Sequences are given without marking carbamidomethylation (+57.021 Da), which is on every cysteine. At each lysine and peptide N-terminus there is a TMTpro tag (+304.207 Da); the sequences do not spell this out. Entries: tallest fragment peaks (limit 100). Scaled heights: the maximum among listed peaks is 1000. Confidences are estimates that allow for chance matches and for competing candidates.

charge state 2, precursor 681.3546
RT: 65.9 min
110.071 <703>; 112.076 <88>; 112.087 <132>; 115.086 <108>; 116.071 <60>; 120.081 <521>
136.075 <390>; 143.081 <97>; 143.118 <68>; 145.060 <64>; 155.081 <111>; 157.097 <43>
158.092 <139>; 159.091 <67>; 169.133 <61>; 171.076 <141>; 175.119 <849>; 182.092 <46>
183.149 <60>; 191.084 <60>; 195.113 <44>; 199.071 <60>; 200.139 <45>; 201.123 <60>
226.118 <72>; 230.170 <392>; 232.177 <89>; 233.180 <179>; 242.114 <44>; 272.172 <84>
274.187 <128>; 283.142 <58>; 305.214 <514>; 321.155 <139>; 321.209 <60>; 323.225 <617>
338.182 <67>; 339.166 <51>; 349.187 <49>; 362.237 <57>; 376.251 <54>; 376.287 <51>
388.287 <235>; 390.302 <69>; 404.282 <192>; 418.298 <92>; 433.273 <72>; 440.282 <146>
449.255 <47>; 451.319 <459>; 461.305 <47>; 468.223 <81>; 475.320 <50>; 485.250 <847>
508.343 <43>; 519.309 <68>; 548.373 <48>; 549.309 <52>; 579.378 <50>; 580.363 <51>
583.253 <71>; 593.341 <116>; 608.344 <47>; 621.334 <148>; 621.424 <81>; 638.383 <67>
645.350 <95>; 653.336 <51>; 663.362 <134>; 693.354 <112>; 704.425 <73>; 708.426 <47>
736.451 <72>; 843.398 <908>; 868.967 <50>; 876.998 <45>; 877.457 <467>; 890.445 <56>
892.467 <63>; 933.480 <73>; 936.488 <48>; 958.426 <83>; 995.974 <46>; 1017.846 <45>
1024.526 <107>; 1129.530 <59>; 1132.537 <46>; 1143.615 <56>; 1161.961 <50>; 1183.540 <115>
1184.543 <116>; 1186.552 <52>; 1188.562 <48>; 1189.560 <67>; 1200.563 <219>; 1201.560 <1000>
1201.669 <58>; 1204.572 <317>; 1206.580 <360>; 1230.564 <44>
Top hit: VDGSVDFYR
Estimated confidence: 99%
Formula: C55[13C]7H93N13[15N]2O19
Mass error: -0.1 ppm
Explained intensity: 39%
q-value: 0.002
Protein's organism: Homo sapiens
Residues whose order the peaks leave open: G3-S4, V5-D6
Peak assignments:
843.40: y7
175.12: y1
485.25: y3
120.08: immonium F
305.21: whole tag
877.46: b6
136.08: immonium Y
404.28: b1
158.09: y1-NH3
321.16: y2-NH3
663.36: b4
112.09: immonium R-NH3
1024.53: b7
645.35: b4-H2O
958.43: y8
468.22: y3-NH3
583.25: y4-NH3
519.31: b2
338.18: y2
376.29: a1

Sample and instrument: The specimen is from Homo sapiens. The proteins had been digested by trypsin. Data were collected with HCD fragmentation on Orbitrap Exploris 480.